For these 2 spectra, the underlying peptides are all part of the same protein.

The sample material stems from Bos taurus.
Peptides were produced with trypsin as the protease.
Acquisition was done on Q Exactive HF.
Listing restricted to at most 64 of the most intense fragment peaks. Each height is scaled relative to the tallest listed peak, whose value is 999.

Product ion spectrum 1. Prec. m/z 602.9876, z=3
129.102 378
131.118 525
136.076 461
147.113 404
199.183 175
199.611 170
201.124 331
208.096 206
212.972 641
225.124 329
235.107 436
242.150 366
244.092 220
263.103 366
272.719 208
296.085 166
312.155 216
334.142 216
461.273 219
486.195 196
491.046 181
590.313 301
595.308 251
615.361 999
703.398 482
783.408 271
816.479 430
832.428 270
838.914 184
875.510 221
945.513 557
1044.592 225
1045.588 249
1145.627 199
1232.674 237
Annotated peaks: 147.113 y1, 461.273 y4, 590.313 y5, 703.398 y6, 816.479 y7, 945.513 y8, 1044.592 y9, 1145.627 y10, 1232.674 y11, 783.408 y14++, 242.150 b2, 129.102 y1-H2O, 838.914 y15-NH3++, 225.124 b2-NH3, 334.142 internal DFA, 1045.588 y9 M+1
Shortlist:
1) LQDFASTVELLEEGKK - 0.99

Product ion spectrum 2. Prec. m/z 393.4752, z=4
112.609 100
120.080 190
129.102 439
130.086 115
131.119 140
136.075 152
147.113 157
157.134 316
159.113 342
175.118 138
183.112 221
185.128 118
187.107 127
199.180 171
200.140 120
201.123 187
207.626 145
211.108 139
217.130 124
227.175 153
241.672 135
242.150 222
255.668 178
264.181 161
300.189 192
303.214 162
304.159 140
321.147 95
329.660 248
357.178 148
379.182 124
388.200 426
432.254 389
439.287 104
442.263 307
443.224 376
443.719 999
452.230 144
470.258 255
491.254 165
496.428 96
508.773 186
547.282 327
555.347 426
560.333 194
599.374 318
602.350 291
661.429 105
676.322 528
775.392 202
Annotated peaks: 147.113 y1, 303.214 y2, 432.254 y3, 547.282 y4, 676.322 y5, 775.392 y6, 388.200 y6++, 452.230 y7++, 508.773 y8++, 442.263 b4, 555.347 b5, 129.102 y1-H2O, 130.086 y1-NH3, 207.626 y3-H2O++, 329.660 y5-H2O++, 443.224 y7-H2O++, 443.719 y7-NH3++, 157.134 internal AL-CO, 185.128 internal AL, 199.180 internal LL-CO, 227.175 internal LL, 242.150 internal LQ, 357.178 internal QVE, 470.258 internal LQVE
Shortlist:
1) LKEALLQVEDERK - 0.99

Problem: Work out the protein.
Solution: Myosin-11 (MYH11, A0A3Q1LWN6).